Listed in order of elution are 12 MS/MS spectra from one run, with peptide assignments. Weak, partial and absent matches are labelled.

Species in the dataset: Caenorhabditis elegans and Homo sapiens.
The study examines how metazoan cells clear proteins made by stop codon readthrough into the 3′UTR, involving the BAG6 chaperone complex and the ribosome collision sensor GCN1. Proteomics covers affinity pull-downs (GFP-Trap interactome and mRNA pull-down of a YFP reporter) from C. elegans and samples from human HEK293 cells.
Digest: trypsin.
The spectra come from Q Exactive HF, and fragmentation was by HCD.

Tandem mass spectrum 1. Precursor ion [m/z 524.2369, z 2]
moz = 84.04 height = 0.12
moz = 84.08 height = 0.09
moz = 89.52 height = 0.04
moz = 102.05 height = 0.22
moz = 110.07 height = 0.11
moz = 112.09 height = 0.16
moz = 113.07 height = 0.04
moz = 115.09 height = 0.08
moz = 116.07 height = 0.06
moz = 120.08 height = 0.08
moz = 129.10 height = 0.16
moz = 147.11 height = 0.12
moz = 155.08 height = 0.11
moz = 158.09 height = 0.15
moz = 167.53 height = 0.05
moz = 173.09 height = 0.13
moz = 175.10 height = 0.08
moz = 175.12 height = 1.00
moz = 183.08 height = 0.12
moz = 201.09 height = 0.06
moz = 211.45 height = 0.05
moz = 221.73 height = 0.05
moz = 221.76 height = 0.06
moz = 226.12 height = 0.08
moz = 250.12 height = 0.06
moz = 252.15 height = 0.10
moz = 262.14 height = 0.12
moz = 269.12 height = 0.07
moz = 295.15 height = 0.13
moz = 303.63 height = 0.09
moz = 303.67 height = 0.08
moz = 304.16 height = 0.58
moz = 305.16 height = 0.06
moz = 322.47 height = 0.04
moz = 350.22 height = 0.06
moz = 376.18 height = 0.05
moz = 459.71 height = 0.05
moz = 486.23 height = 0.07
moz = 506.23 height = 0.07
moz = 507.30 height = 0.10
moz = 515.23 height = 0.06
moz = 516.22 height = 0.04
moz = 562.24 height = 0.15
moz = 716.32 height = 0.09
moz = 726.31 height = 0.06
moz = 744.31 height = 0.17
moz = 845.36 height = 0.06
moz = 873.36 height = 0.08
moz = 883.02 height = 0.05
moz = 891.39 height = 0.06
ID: EAEREEER, likely
Explained peaks: 175.12 y(1)+, 304.16 y(2)+, 562.24 y(4)+, 459.71 y(7)++, 201.09 b(2)+, 486.23 b(4)+, 744.31 b(6)+, 873.36 b(7)+, 158.09 y(1)-NH3+, 183.08 b(2)-H2O+, 726.31 b(6)-H2O+, 102.05 a(1)+, 173.09 a(2)+, 716.32 a(6)+, 845.36 a(7)+, 515.23 p-H2O++, 84.04 imm E-H2O, 112.09 imm R-NH3

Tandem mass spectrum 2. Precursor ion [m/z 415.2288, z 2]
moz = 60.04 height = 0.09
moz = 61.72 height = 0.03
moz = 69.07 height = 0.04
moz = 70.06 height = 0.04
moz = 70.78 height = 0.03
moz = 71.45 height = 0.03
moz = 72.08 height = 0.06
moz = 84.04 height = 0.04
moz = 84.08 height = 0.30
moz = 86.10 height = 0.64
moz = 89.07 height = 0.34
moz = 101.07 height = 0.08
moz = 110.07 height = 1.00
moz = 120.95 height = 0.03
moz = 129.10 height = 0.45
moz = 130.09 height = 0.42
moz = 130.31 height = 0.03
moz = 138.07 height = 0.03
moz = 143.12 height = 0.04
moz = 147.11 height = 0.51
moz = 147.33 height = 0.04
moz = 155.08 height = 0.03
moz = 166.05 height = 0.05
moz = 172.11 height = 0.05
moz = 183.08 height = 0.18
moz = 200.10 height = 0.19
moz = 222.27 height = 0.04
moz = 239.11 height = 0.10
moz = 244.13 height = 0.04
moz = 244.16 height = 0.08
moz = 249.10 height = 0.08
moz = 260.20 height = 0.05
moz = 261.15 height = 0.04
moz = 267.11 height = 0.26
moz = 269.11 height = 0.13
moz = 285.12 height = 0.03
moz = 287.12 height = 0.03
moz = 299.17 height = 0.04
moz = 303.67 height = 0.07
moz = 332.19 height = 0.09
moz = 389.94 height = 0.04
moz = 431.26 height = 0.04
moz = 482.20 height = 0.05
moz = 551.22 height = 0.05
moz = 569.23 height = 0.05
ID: AQQAVANK, likely
Explained peaks: 147.11 y(1)+, 261.15 y(2)+, 332.19 y(3)+, 431.26 y(4)+, 200.10 b(2)+, 129.10 y(1)-H2O+, 130.09 y(1)-NH3+, 244.13 y(2)-NH3+, 183.08 b(2)-NH3+, 172.11 a(2)+, 299.17 int(QAV), 72.08 imm V, 84.04 imm Q-NH3, 84.08 imm K-NH3, 101.07 imm Q

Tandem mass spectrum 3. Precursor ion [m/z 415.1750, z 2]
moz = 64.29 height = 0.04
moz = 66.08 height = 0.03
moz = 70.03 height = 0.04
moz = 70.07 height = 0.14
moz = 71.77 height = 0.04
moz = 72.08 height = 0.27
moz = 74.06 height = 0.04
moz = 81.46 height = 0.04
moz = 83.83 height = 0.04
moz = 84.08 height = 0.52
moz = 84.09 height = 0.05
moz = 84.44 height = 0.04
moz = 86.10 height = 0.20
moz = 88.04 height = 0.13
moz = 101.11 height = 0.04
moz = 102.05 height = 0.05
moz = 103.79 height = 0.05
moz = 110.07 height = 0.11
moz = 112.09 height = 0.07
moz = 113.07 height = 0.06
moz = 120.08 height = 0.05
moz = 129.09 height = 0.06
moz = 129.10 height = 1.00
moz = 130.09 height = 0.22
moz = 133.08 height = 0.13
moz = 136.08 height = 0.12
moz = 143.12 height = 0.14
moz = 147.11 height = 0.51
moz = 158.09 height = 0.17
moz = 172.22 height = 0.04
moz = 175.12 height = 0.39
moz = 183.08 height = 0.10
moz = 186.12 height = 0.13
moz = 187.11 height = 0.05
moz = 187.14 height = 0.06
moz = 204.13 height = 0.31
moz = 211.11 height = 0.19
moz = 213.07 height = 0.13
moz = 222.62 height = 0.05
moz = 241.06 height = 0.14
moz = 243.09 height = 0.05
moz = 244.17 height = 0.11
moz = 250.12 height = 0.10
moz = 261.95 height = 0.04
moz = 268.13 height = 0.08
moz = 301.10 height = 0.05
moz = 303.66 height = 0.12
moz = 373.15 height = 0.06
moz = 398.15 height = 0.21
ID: not identified

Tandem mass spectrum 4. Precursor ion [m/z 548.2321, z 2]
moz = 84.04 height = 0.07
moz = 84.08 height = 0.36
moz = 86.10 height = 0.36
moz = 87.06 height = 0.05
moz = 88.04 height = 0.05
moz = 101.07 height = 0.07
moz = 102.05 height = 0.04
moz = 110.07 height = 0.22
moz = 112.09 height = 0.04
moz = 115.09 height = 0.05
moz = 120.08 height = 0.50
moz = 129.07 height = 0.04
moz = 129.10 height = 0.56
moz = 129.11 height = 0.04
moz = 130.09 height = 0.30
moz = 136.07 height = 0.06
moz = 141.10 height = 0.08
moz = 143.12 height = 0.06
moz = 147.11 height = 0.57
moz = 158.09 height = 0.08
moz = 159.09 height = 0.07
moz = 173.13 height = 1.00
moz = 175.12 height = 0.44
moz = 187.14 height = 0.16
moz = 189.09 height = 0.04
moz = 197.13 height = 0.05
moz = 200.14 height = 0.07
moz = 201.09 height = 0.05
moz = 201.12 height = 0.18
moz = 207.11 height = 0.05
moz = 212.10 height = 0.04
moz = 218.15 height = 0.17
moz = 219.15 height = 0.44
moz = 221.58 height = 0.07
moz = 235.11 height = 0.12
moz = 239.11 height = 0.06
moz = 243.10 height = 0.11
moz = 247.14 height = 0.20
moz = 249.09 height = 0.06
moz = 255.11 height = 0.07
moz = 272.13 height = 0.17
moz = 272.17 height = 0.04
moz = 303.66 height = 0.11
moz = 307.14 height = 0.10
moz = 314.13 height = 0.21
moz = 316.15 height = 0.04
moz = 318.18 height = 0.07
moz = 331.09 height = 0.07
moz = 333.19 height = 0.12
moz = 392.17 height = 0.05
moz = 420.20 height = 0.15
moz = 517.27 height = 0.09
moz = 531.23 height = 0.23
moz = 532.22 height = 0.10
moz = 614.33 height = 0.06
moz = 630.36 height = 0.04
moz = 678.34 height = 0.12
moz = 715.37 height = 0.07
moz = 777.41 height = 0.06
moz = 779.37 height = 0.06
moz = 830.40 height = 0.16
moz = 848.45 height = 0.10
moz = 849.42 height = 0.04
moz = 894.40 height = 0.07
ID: no confident match

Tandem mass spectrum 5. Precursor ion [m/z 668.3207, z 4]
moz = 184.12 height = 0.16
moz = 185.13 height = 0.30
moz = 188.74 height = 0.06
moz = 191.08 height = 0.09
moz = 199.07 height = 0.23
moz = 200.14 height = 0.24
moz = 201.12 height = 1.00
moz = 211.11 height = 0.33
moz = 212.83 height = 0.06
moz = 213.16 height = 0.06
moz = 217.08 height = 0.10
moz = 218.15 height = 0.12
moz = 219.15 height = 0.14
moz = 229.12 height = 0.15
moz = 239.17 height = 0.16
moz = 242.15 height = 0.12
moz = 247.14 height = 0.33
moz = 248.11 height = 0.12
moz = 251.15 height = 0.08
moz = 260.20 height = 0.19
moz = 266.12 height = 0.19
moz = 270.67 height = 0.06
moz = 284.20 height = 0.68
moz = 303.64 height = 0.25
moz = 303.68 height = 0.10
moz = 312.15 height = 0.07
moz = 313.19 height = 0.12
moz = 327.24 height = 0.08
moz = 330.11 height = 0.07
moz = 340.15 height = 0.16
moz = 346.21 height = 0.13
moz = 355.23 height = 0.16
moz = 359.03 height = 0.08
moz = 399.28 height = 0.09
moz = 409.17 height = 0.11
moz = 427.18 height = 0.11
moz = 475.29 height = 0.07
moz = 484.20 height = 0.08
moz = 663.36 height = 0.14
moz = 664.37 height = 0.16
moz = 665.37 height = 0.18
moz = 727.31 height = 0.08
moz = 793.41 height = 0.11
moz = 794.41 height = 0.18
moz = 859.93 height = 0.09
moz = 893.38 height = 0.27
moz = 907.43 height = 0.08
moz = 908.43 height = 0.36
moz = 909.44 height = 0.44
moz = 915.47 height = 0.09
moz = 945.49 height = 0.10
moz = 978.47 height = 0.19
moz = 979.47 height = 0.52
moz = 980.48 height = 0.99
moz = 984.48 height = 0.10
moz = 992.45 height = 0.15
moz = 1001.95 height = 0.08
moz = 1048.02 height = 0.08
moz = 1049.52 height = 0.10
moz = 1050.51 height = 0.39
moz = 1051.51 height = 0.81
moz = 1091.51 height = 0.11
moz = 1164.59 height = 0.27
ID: no peptide assigned

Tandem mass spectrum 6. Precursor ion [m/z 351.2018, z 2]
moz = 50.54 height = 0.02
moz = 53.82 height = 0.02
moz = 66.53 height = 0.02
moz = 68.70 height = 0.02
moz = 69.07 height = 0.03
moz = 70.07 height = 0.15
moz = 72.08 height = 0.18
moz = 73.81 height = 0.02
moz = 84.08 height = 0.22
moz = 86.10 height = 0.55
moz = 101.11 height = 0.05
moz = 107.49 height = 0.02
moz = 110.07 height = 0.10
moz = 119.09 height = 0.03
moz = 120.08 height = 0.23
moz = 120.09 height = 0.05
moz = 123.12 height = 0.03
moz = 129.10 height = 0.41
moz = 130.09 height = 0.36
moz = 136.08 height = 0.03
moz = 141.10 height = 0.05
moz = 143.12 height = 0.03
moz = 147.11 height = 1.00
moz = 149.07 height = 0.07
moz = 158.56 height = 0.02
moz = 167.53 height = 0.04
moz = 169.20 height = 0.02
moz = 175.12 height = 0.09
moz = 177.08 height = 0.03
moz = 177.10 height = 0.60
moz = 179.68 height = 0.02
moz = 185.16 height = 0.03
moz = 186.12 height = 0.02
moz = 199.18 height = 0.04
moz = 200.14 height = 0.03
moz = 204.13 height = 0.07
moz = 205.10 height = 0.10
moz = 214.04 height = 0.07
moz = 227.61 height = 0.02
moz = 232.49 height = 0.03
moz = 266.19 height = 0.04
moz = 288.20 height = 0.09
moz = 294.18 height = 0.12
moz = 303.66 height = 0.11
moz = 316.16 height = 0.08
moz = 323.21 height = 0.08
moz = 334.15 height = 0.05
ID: unidentified

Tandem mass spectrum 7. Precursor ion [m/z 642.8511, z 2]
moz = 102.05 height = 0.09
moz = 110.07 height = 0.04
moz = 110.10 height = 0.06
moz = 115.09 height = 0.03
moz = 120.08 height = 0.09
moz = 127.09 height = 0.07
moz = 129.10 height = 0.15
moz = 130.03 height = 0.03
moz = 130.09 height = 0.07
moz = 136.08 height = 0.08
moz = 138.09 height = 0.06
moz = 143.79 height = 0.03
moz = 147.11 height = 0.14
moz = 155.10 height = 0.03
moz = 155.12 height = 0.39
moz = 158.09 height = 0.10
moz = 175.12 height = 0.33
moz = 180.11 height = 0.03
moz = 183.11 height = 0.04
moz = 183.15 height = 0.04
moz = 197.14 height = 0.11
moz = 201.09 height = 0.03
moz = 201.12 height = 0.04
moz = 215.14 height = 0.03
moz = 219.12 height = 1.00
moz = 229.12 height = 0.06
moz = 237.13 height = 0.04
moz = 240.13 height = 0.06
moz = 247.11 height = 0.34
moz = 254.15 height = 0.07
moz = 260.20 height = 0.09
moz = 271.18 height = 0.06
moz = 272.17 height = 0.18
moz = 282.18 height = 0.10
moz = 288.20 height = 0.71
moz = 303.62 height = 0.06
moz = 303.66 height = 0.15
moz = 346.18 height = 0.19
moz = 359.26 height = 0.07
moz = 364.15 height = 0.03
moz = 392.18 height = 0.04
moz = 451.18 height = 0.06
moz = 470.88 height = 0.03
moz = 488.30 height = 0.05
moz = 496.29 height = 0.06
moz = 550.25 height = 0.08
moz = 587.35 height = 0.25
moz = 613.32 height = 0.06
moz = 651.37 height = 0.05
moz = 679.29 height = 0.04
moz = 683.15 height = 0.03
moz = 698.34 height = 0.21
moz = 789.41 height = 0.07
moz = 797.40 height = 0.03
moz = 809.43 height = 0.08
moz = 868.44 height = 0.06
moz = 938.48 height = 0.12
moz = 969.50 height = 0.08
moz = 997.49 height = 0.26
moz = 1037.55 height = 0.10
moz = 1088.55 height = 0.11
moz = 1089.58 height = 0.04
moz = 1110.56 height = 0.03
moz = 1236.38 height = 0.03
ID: unassigned

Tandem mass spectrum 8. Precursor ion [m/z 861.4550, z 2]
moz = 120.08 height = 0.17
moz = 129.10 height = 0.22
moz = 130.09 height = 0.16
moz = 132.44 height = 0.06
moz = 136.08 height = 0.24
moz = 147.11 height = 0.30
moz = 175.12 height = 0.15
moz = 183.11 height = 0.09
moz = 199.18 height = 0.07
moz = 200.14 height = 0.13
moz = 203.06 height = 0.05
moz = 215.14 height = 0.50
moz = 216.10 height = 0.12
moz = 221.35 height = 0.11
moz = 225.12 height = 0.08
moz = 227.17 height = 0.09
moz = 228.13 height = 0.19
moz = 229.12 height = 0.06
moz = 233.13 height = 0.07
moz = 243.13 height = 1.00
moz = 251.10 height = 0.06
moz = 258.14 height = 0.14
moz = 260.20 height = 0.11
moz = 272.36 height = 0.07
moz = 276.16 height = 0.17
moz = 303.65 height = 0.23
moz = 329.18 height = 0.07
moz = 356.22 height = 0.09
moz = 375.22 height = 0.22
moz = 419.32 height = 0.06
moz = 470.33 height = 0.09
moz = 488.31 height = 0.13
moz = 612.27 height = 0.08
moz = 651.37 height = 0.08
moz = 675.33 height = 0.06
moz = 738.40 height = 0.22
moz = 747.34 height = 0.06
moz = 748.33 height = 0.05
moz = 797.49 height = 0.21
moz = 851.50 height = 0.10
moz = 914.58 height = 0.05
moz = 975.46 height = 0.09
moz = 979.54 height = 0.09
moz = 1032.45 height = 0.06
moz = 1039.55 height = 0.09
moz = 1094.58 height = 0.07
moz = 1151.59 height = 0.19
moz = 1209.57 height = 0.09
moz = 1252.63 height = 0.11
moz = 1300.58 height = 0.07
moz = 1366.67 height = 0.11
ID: no peptide assigned

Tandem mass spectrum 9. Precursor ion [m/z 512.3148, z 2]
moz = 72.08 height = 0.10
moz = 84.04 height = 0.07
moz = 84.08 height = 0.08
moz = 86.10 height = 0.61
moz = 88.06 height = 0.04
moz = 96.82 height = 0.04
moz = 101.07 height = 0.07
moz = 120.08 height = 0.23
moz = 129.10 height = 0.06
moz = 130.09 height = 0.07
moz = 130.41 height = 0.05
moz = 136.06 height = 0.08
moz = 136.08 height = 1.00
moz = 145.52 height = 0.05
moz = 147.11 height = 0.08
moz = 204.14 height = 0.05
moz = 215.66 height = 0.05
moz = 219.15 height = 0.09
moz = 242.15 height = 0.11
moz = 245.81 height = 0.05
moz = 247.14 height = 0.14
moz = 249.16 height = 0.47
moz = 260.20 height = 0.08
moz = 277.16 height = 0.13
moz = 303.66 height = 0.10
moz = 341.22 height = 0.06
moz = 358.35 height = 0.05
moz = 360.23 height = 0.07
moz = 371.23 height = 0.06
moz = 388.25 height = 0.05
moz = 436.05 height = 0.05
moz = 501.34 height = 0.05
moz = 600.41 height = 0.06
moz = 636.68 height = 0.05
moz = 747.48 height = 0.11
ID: YLFVLQLK, very likely
Explained peaks: 147.11 y(1)+, 260.20 y(2)+, 388.25 y(3)+, 501.34 y(4)+, 600.41 y(5)+, 747.48 y(6)+, 277.16 b(2)+, 129.10 y(1)-H2O+, 130.09 y(1)-NH3+, 371.23 y(3)-NH3+, 249.16 a(2)+, 219.15 int(FV-CO), 242.15 int(LQ), 247.14 int(FV), 341.22 int(VLQ), 360.23 int(LFV), 72.08 imm V, 84.04 imm Q-NH3, 84.08 imm K-NH3, 86.10 imm L/I, 101.07 imm Q, 120.08 imm F, 136.08 imm Y

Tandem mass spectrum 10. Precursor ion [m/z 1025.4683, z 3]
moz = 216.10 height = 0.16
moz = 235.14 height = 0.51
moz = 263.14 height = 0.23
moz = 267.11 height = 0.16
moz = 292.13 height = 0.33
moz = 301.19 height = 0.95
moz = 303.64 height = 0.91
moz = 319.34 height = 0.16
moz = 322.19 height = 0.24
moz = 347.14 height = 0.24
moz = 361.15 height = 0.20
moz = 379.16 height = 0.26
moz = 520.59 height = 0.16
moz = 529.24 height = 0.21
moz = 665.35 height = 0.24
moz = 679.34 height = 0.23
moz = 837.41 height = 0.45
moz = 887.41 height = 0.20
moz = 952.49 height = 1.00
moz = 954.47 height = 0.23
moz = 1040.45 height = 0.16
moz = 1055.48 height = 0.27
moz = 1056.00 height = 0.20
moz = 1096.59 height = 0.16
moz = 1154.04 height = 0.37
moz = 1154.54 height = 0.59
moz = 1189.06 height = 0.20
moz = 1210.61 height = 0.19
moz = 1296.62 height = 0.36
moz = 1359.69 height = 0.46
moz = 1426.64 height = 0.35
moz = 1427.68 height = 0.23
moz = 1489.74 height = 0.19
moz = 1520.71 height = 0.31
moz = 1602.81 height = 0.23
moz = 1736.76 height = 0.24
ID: no confident match

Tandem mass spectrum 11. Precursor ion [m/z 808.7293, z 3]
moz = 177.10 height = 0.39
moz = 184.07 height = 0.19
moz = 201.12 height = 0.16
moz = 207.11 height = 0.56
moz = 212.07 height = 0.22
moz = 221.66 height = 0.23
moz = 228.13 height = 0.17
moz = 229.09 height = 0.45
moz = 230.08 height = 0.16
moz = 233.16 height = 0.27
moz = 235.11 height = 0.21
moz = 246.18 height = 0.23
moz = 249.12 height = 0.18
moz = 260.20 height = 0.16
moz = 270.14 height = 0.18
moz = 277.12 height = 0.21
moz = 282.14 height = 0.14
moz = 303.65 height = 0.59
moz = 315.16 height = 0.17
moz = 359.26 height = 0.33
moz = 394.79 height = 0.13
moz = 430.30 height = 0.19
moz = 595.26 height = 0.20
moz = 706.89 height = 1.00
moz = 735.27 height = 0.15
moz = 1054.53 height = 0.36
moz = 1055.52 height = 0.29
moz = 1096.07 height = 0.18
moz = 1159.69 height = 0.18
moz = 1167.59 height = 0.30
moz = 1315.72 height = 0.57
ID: none found

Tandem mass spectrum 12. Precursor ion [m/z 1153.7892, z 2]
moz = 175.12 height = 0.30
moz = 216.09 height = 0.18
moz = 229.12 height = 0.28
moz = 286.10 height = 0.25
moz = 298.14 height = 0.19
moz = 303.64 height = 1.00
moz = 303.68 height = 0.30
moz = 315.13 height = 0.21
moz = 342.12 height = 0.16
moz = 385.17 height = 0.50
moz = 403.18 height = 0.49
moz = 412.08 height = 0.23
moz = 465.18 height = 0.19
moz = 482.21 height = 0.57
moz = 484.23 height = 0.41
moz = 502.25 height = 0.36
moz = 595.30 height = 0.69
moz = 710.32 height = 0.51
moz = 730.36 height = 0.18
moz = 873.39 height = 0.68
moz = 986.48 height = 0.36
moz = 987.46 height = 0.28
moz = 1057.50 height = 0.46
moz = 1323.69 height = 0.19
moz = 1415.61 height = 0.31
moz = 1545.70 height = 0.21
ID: no confident match